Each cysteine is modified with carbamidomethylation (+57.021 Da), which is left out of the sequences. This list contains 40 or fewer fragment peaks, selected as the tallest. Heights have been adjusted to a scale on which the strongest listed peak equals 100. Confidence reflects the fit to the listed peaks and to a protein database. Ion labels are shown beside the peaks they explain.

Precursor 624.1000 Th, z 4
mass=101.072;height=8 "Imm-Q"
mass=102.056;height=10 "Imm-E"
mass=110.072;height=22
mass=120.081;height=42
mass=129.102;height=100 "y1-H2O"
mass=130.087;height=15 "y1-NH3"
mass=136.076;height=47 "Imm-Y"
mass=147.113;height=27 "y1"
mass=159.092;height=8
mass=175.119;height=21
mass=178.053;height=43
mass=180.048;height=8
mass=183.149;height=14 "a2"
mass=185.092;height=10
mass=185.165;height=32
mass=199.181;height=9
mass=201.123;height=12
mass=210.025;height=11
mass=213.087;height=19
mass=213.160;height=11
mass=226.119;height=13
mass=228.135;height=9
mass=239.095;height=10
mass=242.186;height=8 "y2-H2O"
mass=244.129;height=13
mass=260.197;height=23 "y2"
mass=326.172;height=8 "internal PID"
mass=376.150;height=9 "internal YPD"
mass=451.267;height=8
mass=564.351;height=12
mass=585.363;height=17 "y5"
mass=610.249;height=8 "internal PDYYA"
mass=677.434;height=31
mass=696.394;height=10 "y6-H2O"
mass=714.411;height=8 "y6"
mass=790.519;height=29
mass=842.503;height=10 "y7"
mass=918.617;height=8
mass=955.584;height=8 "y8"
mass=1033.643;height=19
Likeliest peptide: LPSKVQYPDYYAIIKEPIDLK
Estimated confidence: fairly confident
Lower-ranked matches: none found
PTMs: none
Calculated monoisotopic mass: 2492.3567 Da
Precursor mass error: +5.7 ppm
Measured neutral mass: 2492.371 Da
Order not shown by the fragments: L1-I13, P17-D19

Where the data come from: The material is from Homo sapiens. Digestion protease: trypsin. Fragment ions were generated by HCD.